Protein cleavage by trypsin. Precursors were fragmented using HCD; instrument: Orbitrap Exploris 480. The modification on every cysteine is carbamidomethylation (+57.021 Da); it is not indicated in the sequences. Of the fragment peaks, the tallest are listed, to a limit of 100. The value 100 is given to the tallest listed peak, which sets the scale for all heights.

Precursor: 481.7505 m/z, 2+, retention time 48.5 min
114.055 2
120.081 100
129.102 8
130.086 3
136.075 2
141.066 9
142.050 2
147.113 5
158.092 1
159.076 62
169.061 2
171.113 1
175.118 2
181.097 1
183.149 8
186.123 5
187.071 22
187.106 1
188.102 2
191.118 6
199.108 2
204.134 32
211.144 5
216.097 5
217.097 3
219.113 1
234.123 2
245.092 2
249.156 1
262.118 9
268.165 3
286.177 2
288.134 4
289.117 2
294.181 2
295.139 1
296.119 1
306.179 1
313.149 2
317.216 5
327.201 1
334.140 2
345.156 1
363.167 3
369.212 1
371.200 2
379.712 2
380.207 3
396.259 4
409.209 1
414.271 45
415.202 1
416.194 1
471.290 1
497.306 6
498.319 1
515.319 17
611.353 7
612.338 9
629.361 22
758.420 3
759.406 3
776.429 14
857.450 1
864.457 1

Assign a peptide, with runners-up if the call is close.
- N[+0.9840]AFNTPIGK: 98%

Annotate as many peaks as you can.
immonium F 120.081, y1-H2O 129.102, y1-NH3 130.086, y1 147.113, a2 159.076, b2-H2O 169.061, int IG 171.113, int TP-H2O 181.097, int PI-CO 183.149, y2-H2O 186.123, b2 187.071, y2-NH3 187.106, int NT-CO 188.102, int AF-CO 191.118, int TP 199.108, y2 204.134, int PI 211.144, int NT 216.097, int AF 219.113, int FN-CO 234.123, y5-H2O++ 249.156, int FN 262.118, int PIG 268.165, int NTP-H2O 295.139, y6-H2O++ 306.179, int NTP 313.149, y3 317.216, b3 334.140, int FNT-H2O 345.156, int FNT 363.167, int TPIG 369.212, y7-H2O++ 379.712, y7-NH3++ 380.207, y4-H2O 396.259, y4 414.271, y5-H2O 497.306, y5 515.319, y6-H2O 611.353, y6-NH3 612.338, y6 629.361, y7-H2O 758.420, y7-NH3 759.406, y7 776.429

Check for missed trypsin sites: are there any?
None were missed.

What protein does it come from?
Leucine/isoleucine/valine transporter subunit, periplasmic-binding component of ABC superfamily (livK1, Q1LKG9), residues 338 to 346.

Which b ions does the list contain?
b2 and b3.